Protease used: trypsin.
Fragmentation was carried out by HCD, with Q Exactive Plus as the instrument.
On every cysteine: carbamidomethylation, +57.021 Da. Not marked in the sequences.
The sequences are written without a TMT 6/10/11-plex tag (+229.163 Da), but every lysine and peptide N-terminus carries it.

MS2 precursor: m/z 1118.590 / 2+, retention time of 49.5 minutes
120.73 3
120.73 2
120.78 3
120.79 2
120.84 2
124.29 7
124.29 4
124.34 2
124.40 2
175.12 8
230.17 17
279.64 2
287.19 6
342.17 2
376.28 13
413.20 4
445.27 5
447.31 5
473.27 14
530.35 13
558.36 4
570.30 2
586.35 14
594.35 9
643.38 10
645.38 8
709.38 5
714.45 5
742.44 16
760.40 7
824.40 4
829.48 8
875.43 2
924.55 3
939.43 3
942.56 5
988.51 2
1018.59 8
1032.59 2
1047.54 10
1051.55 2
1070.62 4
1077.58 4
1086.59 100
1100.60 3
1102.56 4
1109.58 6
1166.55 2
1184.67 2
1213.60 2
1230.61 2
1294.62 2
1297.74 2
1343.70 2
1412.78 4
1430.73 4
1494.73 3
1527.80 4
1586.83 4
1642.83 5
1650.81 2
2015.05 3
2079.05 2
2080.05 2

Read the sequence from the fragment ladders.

Precursor at m/z 1118.590 and 2+, hence neutral mass 2235.165 Da.

Beginning at water plus a proton (19.018), read the y ions from the C-terminus:
y1 376.28: +357.26 = K(+229.16)
y2 447.31: +71.03 = A
y3 594.35: +147.04 = M(+15.99)
y4 709.38: +115.03 = D
y5 824.40: +115.02 = D
y6 939.43: +115.03 = D
y8 1166.55: +227.12 = a gap that may be A + R, or L/I + N, or Q + V (this step gives no order)
y9 1294.62: +128.07 = Q
y11 1494.73: +200.11 = a gap that may be L/I + S, or T + V (this step gives no order)
y13 1650.81: +156.08 = a gap that may be G + V (this step gives no order)
Step from the last y ion to MH+: 585.36 = unidentified residues

b ions read from the N-terminal end; the starting point is a proton (1.007):
b1 287.19: +286.18 = G with the terminal +229.16
b2 473.27: +186.08 = W
b3 586.35: +113.08 = L/I
b4 643.38: +57.03 = G
b5 742.44: +99.06 = V
b6 829.48: +87.04 = S
b7 942.56: +113.08 = L/I
b8 1070.62: +128.06 = Q
b9 1184.67: +114.05 = N
b10 1297.74: +113.07 = L/I
b11 1412.78: +115.04 = D
b12 1527.80: +115.02 = D
b13 1642.83: +115.03 = D
The last b ion falls 575.33 short of MH+ minus water, which corresponds to unidentified residues

The assignment is GWLGVSIQNLDDDM(ox)AK, and calculation gives its mass as 2235.161 Da. These steps cannot tell L from I.

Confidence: confident, 99%
Assignments: [(1086.59, "prec-CH4SO 2+"), (230.17, "intact tag"), (742.44, "b5"), (586.35, "b3"), (473.27, "b2"), (530.35, "y3-CH4SO"), (376.28, "y1"), (643.38, "b4"), (594.35, "y3"), (645.38, "y4-CH4SO"), (829.48, "b6"), (760.40, "y5-CH4SO"), (1109.58, "prec-H2O 2+"), (287.19, "b1"), (709.38, "y4"), (1642.83, "b13"), (447.31, "y2"), (714.45, "a5"), (942.56, "b7"), (445.27, "a2"), (1430.73, "y11-CH4SO"), (1412.78, "b11"), (1527.80, "b12"), (1070.62, "b8"), (824.40, "y5"), (1586.83, "y13-CH4SO"), (558.36, "a3"), (1102.56, "y8-CH4SO"), (1494.73, "y11"), (924.55, "b7-H2O"), (939.43, "y6"), (875.43, "y6-CH4SO"), (1650.81, "y13"), (1230.61, "y9-CH4SO"), (1294.62, "y9"), (1184.67, "b9"), (1297.74, "b10"), (988.51, "y7-CH4SO"), (1166.55, "y8"), (1343.70, "y10-CH4SO")]